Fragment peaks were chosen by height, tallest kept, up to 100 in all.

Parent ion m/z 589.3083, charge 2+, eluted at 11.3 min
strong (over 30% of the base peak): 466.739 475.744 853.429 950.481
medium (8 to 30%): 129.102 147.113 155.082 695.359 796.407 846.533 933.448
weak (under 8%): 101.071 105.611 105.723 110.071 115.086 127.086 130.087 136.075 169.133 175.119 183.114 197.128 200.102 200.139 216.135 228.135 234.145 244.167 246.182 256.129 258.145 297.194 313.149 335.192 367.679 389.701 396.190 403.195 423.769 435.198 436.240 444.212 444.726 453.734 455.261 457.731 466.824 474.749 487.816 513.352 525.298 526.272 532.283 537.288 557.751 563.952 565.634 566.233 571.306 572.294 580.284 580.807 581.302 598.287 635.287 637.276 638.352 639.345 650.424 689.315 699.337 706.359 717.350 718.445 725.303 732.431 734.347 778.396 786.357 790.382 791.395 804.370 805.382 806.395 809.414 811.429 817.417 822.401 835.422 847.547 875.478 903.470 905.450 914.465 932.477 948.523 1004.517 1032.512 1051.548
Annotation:
- 147.113: y1
- 234.145: y2
- 335.192: y3
- 436.240: y4
- 537.288: y5
- 695.359: y7
- 796.407: y8
- 853.429: y9
- 950.481: y10
- 475.744: y10(2+)
- 532.283: y11(2+)
- 228.135: b3
- 129.102: y1-H2O
- 130.087: y1-NH3
- 216.135: y2-H2O
- 778.396: y8-H2O
- 389.701: y8-H2O(2+)
- 835.422: y9-H2O
- 932.477: y10-H2O
- 933.448: y10-NH3
- 466.739: y10-H2O(2+)
- 200.139: a3
- 127.086: internal PG-CO
- 155.082: internal PG
- 256.129: internal PGT
- 313.149: internal PGTG
Candidates, best first:
  GGLPGTGTTTTSK: 0.99
PTMs: none
Theoretical neutral mass: 1176.5986 Da
Precursor error: +2.9 ppm
Organism: Methanococcus maripaludis
Order not shown by the fragments: G7-T8

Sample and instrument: Species listed for the study: Nitratidesulfovibrio vulgaris str. Hildenborough and Methanococcus maripaludis S2. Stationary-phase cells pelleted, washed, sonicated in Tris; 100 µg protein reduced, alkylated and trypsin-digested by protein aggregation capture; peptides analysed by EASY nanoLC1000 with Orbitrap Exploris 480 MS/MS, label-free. Sample details: treatment: monoculture; material: whole cells; medium: CCMA medium, anaerobic, 37 °C; time: stationary phase. Proteolysis was carried out with trypsin. Fragmentation: HCD; instrument: Orbitrap Exploris 480.